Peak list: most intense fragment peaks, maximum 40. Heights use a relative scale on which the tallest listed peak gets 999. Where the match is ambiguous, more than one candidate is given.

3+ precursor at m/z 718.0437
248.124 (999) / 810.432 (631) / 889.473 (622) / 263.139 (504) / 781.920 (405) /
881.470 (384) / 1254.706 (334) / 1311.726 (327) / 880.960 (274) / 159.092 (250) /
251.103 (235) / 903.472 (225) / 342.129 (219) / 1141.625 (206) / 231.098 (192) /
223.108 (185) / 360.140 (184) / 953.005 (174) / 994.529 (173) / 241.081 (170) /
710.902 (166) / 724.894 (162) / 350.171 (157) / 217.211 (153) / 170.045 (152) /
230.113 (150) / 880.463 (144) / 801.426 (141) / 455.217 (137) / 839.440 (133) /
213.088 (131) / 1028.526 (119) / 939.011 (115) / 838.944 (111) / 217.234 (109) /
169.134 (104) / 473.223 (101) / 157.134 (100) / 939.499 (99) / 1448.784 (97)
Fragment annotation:
248.124: y2
810.432: b15²⁺
781.920: b14²⁺
1254.706: b11
1311.726: b12
159.092: imm(W)
903.472: b16²⁺
342.129: b3-H2O
1141.625: b10
231.098: a2
360.140: b3
953.005: b17²⁺
994.529: b18-H2O²⁺
241.081: b2-H2O
724.894: b13²⁺
230.113: y2-H2O
801.426: b15-H2O²⁺
455.217: b4-H2O
1028.526: b9
939.011: y17-NH3²⁺
473.223: b4
1448.784: b13
Best match: (+42.01)-SETLQLRGTLLGHNGWVTQ (99%)
Error: +0.9 ppm; Share of listed intensity explained: 59%; Cleavages seen: 11 of 18; Protein: Small ribosomal subunit protein RACK1 (HERILL_LOCUS2426, A0A7R8UEF1); Protein positions: 2-20; Organism: Hermetia illucens

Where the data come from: Sample organism: Hermetia illucens. The study looks for antimicrobial peptides that black soldier fly larvae make when challenged with the sulfate-reducing bacterium Desulfovibrio vulgaris. Fifth-instar larvae injected with D. vulgaris were compared with untreated control larvae by peptidomics, and upregulated peptides were screened as antimicrobial candidates. Conditions of this sample: material: whole larvae; time: fifth-instar larvae, 24 h after challenge; treatment: untreated control; extract: 8 M urea lysate, ultrafiltration filtrate (peptides). Note that the peptides were measured with no protease digestion. Fragmentation by HCD; spectra measured on Q Exactive HF-X.